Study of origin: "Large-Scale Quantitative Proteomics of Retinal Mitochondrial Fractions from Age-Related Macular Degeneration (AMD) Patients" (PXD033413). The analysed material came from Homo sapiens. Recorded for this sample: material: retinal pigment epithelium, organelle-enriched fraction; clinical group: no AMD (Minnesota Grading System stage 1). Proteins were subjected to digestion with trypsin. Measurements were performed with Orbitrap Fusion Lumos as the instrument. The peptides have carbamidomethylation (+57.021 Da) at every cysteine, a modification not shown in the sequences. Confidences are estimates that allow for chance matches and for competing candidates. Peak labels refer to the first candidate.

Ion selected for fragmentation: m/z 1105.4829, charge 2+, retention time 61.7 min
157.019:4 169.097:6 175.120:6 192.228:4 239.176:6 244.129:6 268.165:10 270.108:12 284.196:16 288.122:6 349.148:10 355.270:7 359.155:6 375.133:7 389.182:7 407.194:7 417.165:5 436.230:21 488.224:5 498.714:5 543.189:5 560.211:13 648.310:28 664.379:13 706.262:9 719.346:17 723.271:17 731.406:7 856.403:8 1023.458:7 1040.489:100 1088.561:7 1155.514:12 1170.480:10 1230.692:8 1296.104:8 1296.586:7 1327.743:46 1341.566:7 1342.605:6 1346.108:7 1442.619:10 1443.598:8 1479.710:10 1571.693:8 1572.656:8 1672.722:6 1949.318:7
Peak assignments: int AP (169.097), y1 (175.120), b2 (244.129), b3-18 (389.182), b3 (407.194), y3 (436.230), y5 (648.310), y6 (719.346), y7 (856.403), y9-17 (1023.458), y9 (1040.489), y10 (1155.514), b9 (1170.480), y13 (1571.693), y14 (1672.722)
Matches: {"DKYMTETWDPSHAPDNFR": "99%"}
Modifications: none; Chemical formula: C97H136N26O32S; Theoretical neutral mass: 2208.9535 Da; Mass error: -1.0 ppm; Bonds covered: 11 of 17; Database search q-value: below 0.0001; Taxon: Homo sapiens; Precursor neutral mass: 2208.951 Da